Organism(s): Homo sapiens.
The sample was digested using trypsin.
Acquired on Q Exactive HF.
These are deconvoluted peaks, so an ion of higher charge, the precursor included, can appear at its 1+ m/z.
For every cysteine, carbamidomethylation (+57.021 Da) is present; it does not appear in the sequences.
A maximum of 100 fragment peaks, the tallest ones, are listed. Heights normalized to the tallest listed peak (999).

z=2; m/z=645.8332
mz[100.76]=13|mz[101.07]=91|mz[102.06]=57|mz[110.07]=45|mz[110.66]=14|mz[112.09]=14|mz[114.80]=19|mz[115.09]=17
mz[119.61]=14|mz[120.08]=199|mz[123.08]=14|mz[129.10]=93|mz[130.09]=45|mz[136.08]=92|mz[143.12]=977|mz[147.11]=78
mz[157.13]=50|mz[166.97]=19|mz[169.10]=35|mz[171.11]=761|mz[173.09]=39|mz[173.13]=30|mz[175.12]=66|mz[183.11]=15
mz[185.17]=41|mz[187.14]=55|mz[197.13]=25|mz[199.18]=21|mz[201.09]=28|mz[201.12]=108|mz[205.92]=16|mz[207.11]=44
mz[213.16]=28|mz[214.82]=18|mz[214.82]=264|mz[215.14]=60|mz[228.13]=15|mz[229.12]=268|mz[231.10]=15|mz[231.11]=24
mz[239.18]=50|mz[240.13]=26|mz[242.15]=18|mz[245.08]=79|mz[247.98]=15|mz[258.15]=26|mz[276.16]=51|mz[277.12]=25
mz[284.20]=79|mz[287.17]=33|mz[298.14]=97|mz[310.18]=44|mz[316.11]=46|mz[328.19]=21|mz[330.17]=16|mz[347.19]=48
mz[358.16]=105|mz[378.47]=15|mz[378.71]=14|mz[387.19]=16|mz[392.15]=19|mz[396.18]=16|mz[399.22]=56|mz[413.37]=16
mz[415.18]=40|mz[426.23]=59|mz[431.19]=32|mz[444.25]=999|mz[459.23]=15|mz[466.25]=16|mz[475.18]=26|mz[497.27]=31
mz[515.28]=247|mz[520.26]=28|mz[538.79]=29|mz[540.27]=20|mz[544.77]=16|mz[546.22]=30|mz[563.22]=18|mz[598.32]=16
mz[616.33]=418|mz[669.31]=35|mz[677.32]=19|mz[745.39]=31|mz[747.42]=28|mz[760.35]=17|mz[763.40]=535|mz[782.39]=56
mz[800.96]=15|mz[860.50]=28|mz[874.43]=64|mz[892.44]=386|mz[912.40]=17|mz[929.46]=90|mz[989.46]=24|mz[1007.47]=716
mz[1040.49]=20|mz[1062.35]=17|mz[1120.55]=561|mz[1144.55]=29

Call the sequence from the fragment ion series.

The precursor at m/z 645.8332 with charge 2+ has a neutral mass of 1289.652 Da.

y-ion ladder, read starting at the C-terminus, from H2O plus a proton (19.018):
y1 147.11: +128.09 = K
y2 276.16: +129.05 = E
y3 347.19: +71.03 = A
y4 444.25: +97.06 = P
y5 515.28: +71.03 = A
y6 616.33: +101.05 = T
y7 763.40: +147.07 = F
y8 892.44: +129.04 = E
y9 1007.47: +115.03 = D
y10 1120.55: +113.08 = L/I
From the final y ion to the whole peptide (MH+): 170.11 = a gap consistent with A + V, or G + L/I

b ladder, read from the N-terminal end, beginning with a proton (1.007):
b2 171.11: +170.10 = a gap consistent with A + V, or G + L/I
b3 284.20: +113.09 = L/I
b4 399.22: +115.02 = D
b(n) 1144.55: +745.33 = a gap (residues unknown)
The last b ion falls 128.10 short of MH+ minus water, which corresponds to K

From these steps alone: <170.10>LDEFTAPAEK. Leu and Ile weigh the same, so both are written L.

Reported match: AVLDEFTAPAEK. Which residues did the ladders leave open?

170.10 Da is AV, whose residues add up to 170.106.
Calculated mass 1289.650 Da; observed 1289.652 Da.

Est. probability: 99%
Matched peaks: 102.06 [immonium E], 120.08 [immonium F], 129.10 [y1-H2O], 130.09 [y1-NH3], 143.12 [a2], 147.11 [y1], 169.10 [AP internal], 171.11 [b2], 173.09 [TA internal], 185.17 [VL-CO internal], 201.09 [AE internal], 201.12 [LD-CO internal], 213.16 [VL internal], 229.12 [LD internal], 240.13 [APA internal], 245.08 [DE internal], 258.15 [y2-H2O], 276.16 [y2], 277.12 [EF internal], 284.20 [b3], 298.14 [PAE internal], 328.19 [VLD internal], 330.17 [y3-NH3], 347.19 [y3], 358.16 [LDE internal], 392.15 [DEF internal], 399.22 [b4], 426.23 [y4-H2O], 444.25 [y4], 497.27 [y5-H2O], 515.28 [y5], 598.32 [y6-H2O], 616.33 [y6], 745.39 [y7-H2O], 763.40 [y7], 874.43 [y8-H2O], 892.44 [y8], 989.46 [y9-H2O], 1007.47 [y9], 1120.55 [y10], 1144.55 [b11]